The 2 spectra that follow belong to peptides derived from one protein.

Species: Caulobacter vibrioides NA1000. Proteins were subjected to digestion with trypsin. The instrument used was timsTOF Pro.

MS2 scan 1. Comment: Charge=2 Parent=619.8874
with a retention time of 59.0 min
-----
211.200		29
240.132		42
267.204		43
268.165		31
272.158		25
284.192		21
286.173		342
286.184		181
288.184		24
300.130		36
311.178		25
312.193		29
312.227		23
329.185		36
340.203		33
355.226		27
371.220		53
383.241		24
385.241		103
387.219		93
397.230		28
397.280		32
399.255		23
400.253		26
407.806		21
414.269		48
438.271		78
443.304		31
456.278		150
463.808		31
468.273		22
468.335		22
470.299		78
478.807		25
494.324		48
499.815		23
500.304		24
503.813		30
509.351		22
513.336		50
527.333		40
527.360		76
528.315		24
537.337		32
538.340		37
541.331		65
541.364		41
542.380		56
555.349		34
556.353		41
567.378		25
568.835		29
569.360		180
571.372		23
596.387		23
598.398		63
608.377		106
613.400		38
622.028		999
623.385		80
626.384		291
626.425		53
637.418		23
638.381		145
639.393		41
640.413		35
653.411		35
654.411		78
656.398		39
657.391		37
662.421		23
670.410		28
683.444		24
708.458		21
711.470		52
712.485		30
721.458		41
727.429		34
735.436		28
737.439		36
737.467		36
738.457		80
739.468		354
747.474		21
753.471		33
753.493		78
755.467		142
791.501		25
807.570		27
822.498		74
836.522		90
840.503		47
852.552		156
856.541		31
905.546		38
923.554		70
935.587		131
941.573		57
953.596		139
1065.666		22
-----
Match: VVVTGIGLLTPLG [99%]
Fragment assignments: 286.173 y3 | 387.219 y4 | 500.304 y5 | 613.400 y6 | 670.410 y7 | 840.503 y9 | 941.573 y10 | 399.255 b4 | 456.278 b5 | 569.360 b6 | 626.384 b7 | 739.468 b8 | 852.552 b9 | 953.596 b10 | 268.165 y3-H2O | 822.498 y9-H2O | 923.554 y10-H2O | 438.271 b5-H2O | 608.377 b7-H2O | 721.458 b8-H2O | 935.587 b10-H2O | 541.364 a6 | 711.470 a8 | 272.158 internal-TGI | 284.192 internal-IGL | 385.241 internal-GLLT | 397.280 internal-IGLL

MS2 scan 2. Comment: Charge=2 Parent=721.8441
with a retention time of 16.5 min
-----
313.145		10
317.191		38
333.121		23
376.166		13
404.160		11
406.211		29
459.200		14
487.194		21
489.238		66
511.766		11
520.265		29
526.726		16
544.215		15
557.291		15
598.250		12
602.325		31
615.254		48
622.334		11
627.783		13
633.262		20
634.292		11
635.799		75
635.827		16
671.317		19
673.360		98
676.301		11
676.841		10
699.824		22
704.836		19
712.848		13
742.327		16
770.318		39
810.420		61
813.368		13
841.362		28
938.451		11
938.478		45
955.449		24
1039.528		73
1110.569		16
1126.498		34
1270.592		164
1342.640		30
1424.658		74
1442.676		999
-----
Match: TAC(+57.02)ATGAHAIGDAAR [99%]
Fragment assignments: 317.191 y3 | 489.238 y5 | 602.325 y6 | 673.360 y7 | 810.420 y8 | 938.478 y10 | 1039.528 y11 | 520.265 y11++ | 1110.569 y12 | 1270.592 y13 | 635.799 y13++ | 671.317 y14++ | 333.121 b3 | 404.160 b4 | 633.262 b7 | 770.318 b8 | 841.362 b9 | 1126.498 b12 | 487.194 b5-H2O | 544.215 b6-H2O | 615.254 b7-H2O | 376.166 a4 | 742.327 a8 | 813.368 a9 | 712.848 precursor-H2O++ | 1442.676 precursor

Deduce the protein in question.
3-oxoacyl-[acyl-carrier-protein] synthase 2 (CCNA_01750, A0A0H3CA77).

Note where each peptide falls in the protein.
VVVTGIGLLTPLG (4-16), TACATGAHAIGDAAR (175-189).

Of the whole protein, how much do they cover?
They cover 28 of 426 residues (7%).